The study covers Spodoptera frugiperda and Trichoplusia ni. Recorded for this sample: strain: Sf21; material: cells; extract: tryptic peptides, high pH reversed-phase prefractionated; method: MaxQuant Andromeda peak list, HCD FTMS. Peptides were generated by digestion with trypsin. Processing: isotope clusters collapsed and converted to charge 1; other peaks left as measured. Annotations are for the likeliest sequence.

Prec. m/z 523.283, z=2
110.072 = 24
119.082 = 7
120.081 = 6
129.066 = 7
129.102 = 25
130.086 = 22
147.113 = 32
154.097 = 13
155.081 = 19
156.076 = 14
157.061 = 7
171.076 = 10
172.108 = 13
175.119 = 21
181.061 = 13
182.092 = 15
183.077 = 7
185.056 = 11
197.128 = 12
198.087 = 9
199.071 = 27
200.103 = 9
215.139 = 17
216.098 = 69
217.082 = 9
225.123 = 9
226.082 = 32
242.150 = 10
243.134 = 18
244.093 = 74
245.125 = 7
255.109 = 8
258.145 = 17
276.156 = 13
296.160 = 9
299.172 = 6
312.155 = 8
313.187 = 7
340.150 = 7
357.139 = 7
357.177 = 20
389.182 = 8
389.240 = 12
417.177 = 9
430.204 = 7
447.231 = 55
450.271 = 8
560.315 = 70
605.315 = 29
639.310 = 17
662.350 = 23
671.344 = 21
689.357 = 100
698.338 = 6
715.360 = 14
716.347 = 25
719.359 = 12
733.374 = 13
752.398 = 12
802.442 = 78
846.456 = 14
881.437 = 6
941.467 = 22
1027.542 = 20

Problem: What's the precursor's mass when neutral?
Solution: 1044.551 Da, i.e. (m/z − 1.00728) × 2.

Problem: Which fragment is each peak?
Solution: {"147.113": "y1 +K", "276.156": "y2 +E", "389.240": "y3 +L", "605.315": "y5 +SE", "733.374": "y6 +Q", "846.456": "y7 +L", "200.103": "b2 +QA", "313.187": "b3 +L", "129.102": "y1-H2O", "130.086": "y1-NH3", "258.145": "y2-H2O", "715.360": "y6-H2O", "716.347": "y6-NH3", "182.092": "b2-H2O", "183.077": "b2-NH3", "296.160": "b3-NH3", "639.310": "b6-H2O", "752.398": "b7-H2O", "881.437": "b8-H2O", "172.108": "a2"}

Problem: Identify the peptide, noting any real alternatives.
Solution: QALQSELEK, 0.90

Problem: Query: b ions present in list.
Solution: b2 and b3.

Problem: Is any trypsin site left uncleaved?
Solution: There are none.

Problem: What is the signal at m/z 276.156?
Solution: That peak, m/z 276.156, is y2: the last 2 residues (EK), charge 1+.

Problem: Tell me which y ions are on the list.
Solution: y1, y2, y3, y5, y6 and y7.